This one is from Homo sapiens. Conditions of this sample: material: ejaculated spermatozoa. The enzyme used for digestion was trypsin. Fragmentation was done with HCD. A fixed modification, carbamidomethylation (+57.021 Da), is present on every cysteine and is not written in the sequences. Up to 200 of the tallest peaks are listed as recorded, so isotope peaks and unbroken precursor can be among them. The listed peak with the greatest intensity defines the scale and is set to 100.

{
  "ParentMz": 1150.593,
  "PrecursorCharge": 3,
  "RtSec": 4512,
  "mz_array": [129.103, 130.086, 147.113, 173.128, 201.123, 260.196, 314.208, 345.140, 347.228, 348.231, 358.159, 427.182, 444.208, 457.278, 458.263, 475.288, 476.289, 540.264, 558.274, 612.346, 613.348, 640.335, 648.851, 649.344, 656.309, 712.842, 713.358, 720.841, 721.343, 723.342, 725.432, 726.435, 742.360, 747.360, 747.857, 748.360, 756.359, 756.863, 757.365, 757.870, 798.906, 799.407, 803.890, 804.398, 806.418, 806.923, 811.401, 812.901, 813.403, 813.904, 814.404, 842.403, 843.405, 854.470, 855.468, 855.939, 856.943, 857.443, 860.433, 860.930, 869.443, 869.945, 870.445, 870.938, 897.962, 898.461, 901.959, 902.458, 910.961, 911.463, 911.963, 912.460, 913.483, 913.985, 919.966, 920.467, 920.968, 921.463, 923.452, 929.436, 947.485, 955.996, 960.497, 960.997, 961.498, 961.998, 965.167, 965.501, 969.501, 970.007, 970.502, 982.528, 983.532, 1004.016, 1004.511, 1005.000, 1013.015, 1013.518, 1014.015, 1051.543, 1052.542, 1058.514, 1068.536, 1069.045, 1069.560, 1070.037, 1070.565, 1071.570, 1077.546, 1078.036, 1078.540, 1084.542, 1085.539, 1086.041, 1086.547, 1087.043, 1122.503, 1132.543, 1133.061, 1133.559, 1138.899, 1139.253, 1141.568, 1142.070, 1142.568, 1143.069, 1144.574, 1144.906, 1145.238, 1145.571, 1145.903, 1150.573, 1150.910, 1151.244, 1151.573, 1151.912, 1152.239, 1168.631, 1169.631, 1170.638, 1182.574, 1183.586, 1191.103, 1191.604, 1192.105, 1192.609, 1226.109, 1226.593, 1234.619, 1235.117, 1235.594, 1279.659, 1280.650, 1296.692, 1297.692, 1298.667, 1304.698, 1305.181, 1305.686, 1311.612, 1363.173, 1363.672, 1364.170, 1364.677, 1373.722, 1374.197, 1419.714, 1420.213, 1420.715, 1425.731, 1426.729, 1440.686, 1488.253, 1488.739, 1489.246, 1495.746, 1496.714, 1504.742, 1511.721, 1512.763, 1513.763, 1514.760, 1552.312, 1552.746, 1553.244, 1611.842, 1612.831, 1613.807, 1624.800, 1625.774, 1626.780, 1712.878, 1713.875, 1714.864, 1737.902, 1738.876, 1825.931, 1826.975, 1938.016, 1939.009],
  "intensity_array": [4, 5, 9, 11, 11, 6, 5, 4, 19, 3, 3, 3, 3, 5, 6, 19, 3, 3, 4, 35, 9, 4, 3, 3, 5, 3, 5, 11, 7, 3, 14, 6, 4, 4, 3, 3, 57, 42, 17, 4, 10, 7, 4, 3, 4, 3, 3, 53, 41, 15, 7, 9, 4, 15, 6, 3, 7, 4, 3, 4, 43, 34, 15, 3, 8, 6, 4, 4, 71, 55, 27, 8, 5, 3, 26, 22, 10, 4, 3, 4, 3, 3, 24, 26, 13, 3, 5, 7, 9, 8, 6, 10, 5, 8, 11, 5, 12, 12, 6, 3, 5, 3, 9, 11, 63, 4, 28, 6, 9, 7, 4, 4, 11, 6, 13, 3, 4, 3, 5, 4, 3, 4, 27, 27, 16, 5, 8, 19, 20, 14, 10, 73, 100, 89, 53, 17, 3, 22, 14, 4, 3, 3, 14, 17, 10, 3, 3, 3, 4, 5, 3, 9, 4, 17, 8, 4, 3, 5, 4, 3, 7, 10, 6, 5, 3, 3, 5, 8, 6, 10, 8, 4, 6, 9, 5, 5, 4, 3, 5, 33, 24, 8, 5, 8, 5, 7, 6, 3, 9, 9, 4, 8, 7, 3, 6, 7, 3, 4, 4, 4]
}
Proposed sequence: SLLEDFHSRPEEAILTVSEQVSQEIHQSLK
Assignment confidence: 99%
Modified residues: none
Molecular formula: C150H241N41O52
Monoisotopic mass: 3448.7474 Da
Backbone bonds with an ion: 26 of 29
Species: Homo sapiens
Observed mass: 3448.757 Da
Order not fixed by the main ion series: S1-L2, E4-D5, F6-H7
Peak assignments: [(129.103, "y1-H2O"), (130.086, "y1-NH3"), (147.113, "y1"), (173.128, "a2"), (201.123, "b2"), (260.196, "y2"), (314.208, "b3"), (345.140, "internal SEQ"), (347.228, "y3"), (348.231, "y3 iso1"), (358.159, "internal LED"), (427.182, "internal PEEA"), (444.208, "internal VSEQ"), (457.278, "y4-H2O"), (458.263, "y4-NH3"), (475.288, "y4"), (476.289, "y4 iso1"), (540.264, "b5-H2O"), (558.274, "b5"), (612.346, "y5"), (613.348, "y5 iso1"), (640.335, "y11-NH3²⁺"), (648.851, "y11²⁺"), (656.309, "b11²⁺"), (713.358, "y12²⁺"), (720.841, "b12²⁺"), (721.343, "b12²⁺ iso1"), (725.432, "y6"), (726.435, "y6 iso1"), (747.360, "b13-H2O²⁺"), (747.857, "b13-H2O²⁺ iso1"), (748.360, "b13-H2O²⁺ iso2"), (756.359, "b13²⁺"), (756.863, "b13²⁺ iso1"), (757.365, "b13²⁺ iso2"), (757.870, "b13²⁺ iso3"), (803.890, "b14-H2O²⁺"), (804.398, "b14-H2O²⁺ iso1"), (806.418, "y14²⁺"), (806.923, "y14²⁺ iso1"), (812.901, "b14²⁺"), (813.403, "b14²⁺ iso1"), (813.904, "b14²⁺ iso2"), (814.404, "a7"), (842.403, "b7"), (843.405, "b7 iso1"), (854.470, "y7"), (855.468, "y7 iso1"), (856.943, "y15²⁺"), (857.443, "y15²⁺ iso1"), (860.433, "b15-H2O²⁺"), (860.930, "b15-NH3²⁺"), (869.443, "b15²⁺"), (869.945, "b15²⁺ iso1"), (870.445, "b15²⁺ iso2"), (910.961, "b16-H2O²⁺"), (911.463, "b16-H2O²⁺ iso1"), (911.963, "b16-H2O²⁺ iso2"), (912.460, "b16-H2O²⁺ iso3"), (913.483, "y16²⁺"), (913.985, "y16²⁺ iso1"), (919.966, "b16²⁺"), (920.467, "b16²⁺ iso1"), (920.968, "b16²⁺ iso2"), (921.463, "b16²⁺ iso3"), (929.436, "b8"), (960.497, "b17-H2O²⁺"), (960.997, "b17-H2O²⁺ iso1"), (961.498, "b17-H2O²⁺ iso2"), (961.998, "b17-H2O²⁺ iso3"), (969.501, "b17²⁺"), (970.007, "b17²⁺ iso1"), (970.502, "b17²⁺ iso2"), (982.528, "y8"), (983.532, "y8 iso1"), (1004.016, "b18-H2O²⁺"), (1004.511, "b18-NH3²⁺"), (1013.015, "b18²⁺"), (1013.518, "b18²⁺ iso1"), (1014.015, "b18²⁺ iso2"), (1051.543, "y9-H2O"), (1052.542, "y9-NH3"), (1068.536, "b19-H2O²⁺"), (1069.045, "b19-H2O²⁺ iso1"), (1069.560, "y9"), (1070.565, "y9 iso1"), (1071.570, "y9 iso2"), (1077.546, "b19²⁺"), (1085.539, "b9"), (1086.547, "b9 iso1"), (1133.061, "b20-NH3²⁺"), (1133.559, "b20-NH3²⁺ iso1"), (1141.568, "b20²⁺"), (1142.070, "b20²⁺ iso1"), (1142.568, "b20²⁺ iso2"), (1143.069, "b20²⁺ iso3"), (1144.574, "prec-H2O³⁺"), (1144.906, "prec-H2O³⁺ iso1"), (1145.238, "prec-H2O³⁺ iso2"), (1145.571, "prec-H2O³⁺ iso3"), (1168.631, "y10"), (1169.631, "y10 iso1"), (1170.638, "y10 iso2"), (1182.574, "b10"), (1183.586, "b10 iso1"), (1191.103, "b21²⁺"), (1191.604, "b21²⁺ iso1"), (1192.105, "b21²⁺ iso2"), (1192.609, "b21²⁺ iso3"), (1226.109, "b22-NH3²⁺"), (1234.619, "b22²⁺"), (1235.117, "b22²⁺ iso1"), (1279.659, "y11-NH3"), (1296.692, "y11"), (1297.692, "y11 iso1"), (1298.667, "b23²⁺"), (1304.698, "y23²⁺"), (1311.612, "b11"), (1363.173, "b24²⁺"), (1363.672, "b24²⁺ iso1"), (1364.170, "b24²⁺ iso2"), (1364.677, "b24²⁺ iso3"), (1419.714, "b25²⁺"), (1420.213, "b25²⁺ iso1"), (1420.715, "b25²⁺ iso2"), (1425.731, "y12"), (1426.729, "y12 iso1"), (1440.686, "b12"), (1488.253, "b26²⁺"), (1495.746, "y13-NH3"), (1511.721, "b13"), (1512.763, "y13"), (1513.763, "y13 iso1"), (1514.760, "y13 iso2"), (1611.842, "y14"), (1624.800, "b14"), (1712.878, "y15"), (1713.875, "y15 iso1"), (1714.864, "y15 iso2"), (1737.902, "b15"), (1938.016, "b17"), (1939.009, "b17 iso1")]